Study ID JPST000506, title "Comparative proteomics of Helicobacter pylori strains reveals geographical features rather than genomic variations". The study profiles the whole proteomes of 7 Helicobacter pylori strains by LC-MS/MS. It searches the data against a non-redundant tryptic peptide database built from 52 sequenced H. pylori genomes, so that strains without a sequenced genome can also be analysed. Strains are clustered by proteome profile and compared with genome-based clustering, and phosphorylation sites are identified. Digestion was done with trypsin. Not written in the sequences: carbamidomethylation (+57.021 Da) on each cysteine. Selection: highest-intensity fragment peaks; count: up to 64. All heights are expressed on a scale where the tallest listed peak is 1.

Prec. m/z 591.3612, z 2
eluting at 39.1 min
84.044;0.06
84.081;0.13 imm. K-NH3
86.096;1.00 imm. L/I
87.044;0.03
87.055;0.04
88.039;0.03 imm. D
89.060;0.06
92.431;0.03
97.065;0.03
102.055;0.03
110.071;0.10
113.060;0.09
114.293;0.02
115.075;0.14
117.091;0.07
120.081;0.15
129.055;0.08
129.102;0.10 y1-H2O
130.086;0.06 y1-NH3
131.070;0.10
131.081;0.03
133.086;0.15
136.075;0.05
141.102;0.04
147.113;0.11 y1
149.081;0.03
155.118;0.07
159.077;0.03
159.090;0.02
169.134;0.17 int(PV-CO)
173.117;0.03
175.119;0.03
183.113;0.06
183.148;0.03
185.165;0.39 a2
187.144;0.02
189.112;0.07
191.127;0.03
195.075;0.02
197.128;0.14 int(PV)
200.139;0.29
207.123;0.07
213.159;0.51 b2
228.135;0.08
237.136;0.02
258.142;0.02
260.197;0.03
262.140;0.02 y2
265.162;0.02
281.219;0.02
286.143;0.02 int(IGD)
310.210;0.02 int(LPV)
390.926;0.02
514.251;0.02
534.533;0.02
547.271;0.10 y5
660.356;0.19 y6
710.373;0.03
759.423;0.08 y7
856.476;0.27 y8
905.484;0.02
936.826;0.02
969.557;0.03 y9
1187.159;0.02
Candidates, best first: {"VLLPVIGDLDK": "99%"}
Mods: none | Precursor mass error: +0.9 ppm | Matched intensity: 58% | Bond coverage: 7 of 10 | Protein's organism: Helicobacter pylori